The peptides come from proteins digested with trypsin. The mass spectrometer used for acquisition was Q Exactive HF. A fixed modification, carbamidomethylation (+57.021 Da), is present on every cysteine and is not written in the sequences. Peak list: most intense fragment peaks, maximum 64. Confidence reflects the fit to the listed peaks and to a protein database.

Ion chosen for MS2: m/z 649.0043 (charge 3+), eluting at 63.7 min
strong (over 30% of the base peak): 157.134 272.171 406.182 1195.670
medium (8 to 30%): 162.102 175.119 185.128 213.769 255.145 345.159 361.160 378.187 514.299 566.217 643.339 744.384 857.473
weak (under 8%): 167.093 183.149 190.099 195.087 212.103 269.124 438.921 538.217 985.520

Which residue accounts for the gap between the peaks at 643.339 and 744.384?
The interval measures 101.045 and matches threonine (T), residue mass 101.048.

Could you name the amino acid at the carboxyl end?
That is arginine (R).

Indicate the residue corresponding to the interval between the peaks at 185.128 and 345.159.
Here the gap is 160.031, a match for cysteine (C) with carbamidomethylation with its residue mass of 160.031.

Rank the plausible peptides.
LACPNGHPLQLTEIEPR (prob. 99%)

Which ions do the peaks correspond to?
157.134	a2
167.093	internal-GH-CO
175.119	y1
185.128	b2
195.087	internal-GH
212.103	internal-PN
255.145	y2-NH3
269.124	internal-PNG
272.171	y2
345.159	b3
406.182	internal-PNGH
514.299	y4
643.339	y5
744.384	y6
857.473	y7
985.520	y8
1195.670	y10

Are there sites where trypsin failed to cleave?
None were missed.

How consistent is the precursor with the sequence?
A theoretical m/z of 649.0035 puts the error at +1.2 ppm.

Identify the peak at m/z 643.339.
m/z 643.339 is identified as y5, representing the last 5 residues (EIEPR), charge 1+.